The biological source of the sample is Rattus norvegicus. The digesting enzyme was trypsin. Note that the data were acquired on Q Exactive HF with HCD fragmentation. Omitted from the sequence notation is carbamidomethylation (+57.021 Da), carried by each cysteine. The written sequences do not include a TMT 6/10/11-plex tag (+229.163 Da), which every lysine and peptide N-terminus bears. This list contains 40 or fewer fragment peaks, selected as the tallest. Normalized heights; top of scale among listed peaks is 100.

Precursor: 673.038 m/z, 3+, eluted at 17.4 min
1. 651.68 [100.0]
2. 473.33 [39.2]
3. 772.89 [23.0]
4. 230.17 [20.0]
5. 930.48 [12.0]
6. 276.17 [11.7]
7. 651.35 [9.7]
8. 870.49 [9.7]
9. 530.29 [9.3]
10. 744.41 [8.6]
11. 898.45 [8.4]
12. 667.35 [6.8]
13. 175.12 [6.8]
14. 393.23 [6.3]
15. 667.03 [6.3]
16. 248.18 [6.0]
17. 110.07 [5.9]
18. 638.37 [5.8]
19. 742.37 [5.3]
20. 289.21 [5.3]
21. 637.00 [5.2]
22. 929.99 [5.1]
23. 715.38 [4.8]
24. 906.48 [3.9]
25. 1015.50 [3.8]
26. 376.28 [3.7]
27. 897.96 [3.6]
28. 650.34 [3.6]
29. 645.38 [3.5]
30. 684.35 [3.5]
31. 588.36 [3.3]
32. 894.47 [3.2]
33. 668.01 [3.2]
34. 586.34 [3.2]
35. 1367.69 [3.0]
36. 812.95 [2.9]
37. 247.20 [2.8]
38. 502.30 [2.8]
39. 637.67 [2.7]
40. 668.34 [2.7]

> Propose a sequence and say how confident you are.
1. YHPDTNKDDPK [0.99]

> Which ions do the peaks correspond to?
Imm-H at 110.07 | intact tag at 230.17 | y1 at 376.28 | b1 at 393.23 | y2 at 473.33 | a2 at 502.30 | b2 at 530.29 | y3 at 588.36 | y7++ at 638.37 | b8++ at 715.38 | b4 at 742.37 | y9++ at 744.41 | b9++ at 772.89

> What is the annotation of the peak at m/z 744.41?
That's y9++ at m/z 744.41, in other words the last 9 residues (PDTNKDDPK), charge 2+.

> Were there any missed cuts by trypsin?
1 altogether: after K7.

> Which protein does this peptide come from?
DnaJ homolog subfamily A member 3, mitochondrial (Dnaja3, A6K4R9), residues 120 to 130; the same sequence is also encoded elsewhere (other genes: 1).

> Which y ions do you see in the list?
y1, y2, y3, y7 and y9.